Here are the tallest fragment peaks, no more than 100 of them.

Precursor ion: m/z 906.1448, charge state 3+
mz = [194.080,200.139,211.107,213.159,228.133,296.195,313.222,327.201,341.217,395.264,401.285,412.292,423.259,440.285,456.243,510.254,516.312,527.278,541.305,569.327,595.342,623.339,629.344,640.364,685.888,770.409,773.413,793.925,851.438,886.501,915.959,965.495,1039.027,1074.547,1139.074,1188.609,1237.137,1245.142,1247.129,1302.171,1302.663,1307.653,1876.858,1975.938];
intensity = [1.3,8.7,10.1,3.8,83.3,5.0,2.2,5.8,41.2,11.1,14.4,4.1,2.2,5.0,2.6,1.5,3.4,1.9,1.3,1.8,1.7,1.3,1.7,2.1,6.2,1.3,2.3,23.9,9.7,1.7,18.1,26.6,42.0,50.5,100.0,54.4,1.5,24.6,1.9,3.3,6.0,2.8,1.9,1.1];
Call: LNLVEAFVEDSELRQSLQEDLLR (confidence 99%)
Calculated monoisotopic mass: 2715.4079 Da; Explained intensity: 94%; Bond coverage: 16 of 22; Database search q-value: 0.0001
Labelled peaks: y3 +LLR at 401.285 | y4 +D at 516.312 | y6 +QE at 773.413 | y10(2+) at 629.344 | y11(2+) +L at 685.888 | y13(2+) +SE at 793.925 | y14(2+) +D at 851.438 | y16(2+) +VE at 965.495 | y17(2+) +F at 1039.027 | y18(2+) +A at 1074.547 | y19(2+) +E at 1139.074 | y20(2+) +V at 1188.609 | y21(2+) +L at 1245.142 | y22(2+) +N at 1302.171 | b2 +LN at 228.133 | b3 +L at 341.217 | b4 +V at 440.285 | b5 +E at 569.327 | b6 +A at 640.364 | b8 +FV at 886.501 | b16(2+) at 915.959 | b2-17 at 211.107 | b4-17 at 423.259 | b6-17 at 623.339 | b7-17 at 770.409 | a2 at 200.139 | a3 at 313.222 | a4 at 412.292 | int(LV) at 213.159 | int(NLV) at 327.201 | int(NLVE) at 456.243 | y22(2+) iso1 at 1302.663

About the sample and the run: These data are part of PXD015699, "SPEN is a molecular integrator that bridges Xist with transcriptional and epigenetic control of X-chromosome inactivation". Species: Mus musculus. Sample conditions: material: nuclear extract; extract: GFP-trap immunoprecipitate. The digestion used trypsin. The peptide ions were fragmented by HCD; the mass spectrometer was Q Exactive HF-X.